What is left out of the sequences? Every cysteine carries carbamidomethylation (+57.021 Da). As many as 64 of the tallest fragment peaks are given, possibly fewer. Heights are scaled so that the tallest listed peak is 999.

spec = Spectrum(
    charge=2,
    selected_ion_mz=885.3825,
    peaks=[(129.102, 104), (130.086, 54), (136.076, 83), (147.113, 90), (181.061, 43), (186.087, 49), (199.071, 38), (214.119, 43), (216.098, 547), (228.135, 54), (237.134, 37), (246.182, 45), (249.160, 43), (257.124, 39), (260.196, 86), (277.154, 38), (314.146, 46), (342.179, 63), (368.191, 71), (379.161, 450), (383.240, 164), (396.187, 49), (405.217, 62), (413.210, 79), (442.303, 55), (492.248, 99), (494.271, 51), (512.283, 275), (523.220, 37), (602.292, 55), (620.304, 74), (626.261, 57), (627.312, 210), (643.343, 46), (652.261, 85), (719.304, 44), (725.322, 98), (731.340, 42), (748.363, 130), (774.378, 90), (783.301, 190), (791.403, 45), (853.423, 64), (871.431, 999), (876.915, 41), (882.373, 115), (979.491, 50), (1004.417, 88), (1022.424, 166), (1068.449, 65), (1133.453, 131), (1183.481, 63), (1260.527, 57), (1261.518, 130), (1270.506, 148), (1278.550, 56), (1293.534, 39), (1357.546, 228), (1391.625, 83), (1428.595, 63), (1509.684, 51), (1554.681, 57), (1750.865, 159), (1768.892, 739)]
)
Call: AGVNASSDWVMES[+27.9949]M[+15.9949]NK - 85%
Modifications: formylation on S13 and oxidation on M14
Molecular formula: C72H112N20O28S2
Mass error: +6.1 ppm
Bond coverage: 11 of 15
Precursor neutral mass: 1768.750 Da
Order not fixed by the main ion series: A1-V3, S13-N15
Peak assignments: 1357.55 -> y(11), 783.30 -> y(6), 1270.51 -> y(10), 882.37 -> y(7), 129.10 -> y(1)-18, 147.11 -> y(1), 652.26 -> y(5), 413.21 -> b(5), 1068.45 -> y(8), 342.18 -> b(4), 1183.48 -> y(9), 1428.60 -> y(12), 130.09 -> y(1)-17, 228.14 -> b(3), 396.19 -> b(5)-17, 719.30 -> y(6)-64, 523.22 -> y(4)

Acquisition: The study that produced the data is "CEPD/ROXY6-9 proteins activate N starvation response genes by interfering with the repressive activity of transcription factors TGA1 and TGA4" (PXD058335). The sample comes from Arabidopsis thaliana. Sample conditions: strain: Col-0; material: root; treatment: biotin 150 µM, 1 h; extract: streptavidin pull-down of biotinylated proteins. The sample was digested using trypsin. MS/MS acquired on Q Exactive HF. These are deconvoluted peaks, so an ion of higher charge, the precursor included, can appear at its 1+ m/z.